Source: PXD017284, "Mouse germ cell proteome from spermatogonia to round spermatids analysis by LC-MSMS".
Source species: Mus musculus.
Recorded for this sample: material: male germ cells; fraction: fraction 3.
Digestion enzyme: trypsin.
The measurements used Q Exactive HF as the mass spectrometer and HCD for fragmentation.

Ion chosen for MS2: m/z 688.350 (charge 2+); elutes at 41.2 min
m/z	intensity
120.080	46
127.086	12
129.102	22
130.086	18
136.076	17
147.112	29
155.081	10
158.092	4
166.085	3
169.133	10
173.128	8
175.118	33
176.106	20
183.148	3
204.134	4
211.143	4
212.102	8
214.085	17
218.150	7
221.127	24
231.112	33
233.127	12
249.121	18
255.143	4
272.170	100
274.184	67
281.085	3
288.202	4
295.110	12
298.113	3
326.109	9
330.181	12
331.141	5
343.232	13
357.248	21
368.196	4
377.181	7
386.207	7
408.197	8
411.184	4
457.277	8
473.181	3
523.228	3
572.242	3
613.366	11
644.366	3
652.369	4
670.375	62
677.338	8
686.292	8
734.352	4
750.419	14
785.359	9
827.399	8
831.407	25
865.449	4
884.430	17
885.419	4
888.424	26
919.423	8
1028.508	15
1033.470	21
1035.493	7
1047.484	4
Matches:
- FTVYDHGVNPVK [0.99]
Modified residues: none
Intensity explained: 35%
Backbone bonds with an ion: 8 of 11
Protein: Tubby-related protein 3 (Tulp3, O88413)
Species: Mus musculus
Neutral mass: 1374.685 Da
Residues the ladder does not order: F1-T2, G7-V8, P10-V11
Fragment annotation:
147.112 → y(1)
343.232 → y(3)
457.277 → y(4)
613.366 → y(6)
750.419 → y(7)
865.449 → y(8)
1028.508 → y(9)
249.121 → b(2)
919.423 → b(8)
1033.470 → b(9)
129.102 → y(1)-H2O
130.086 → y(1)-NH3
231.112 → b(2)-H2O
330.181 → b(3)-H2O
221.127 → a(2)
408.197 → int. HGVN
120.080 → immonium F
136.076 → immonium Y
Likely also present: GGGGNFGPGPGSNFR (2+, m/z 689.32): y(1) 175.118, y(7) 734.352, y(8) 831.407, y(9) 888.424, y(10) 1035.493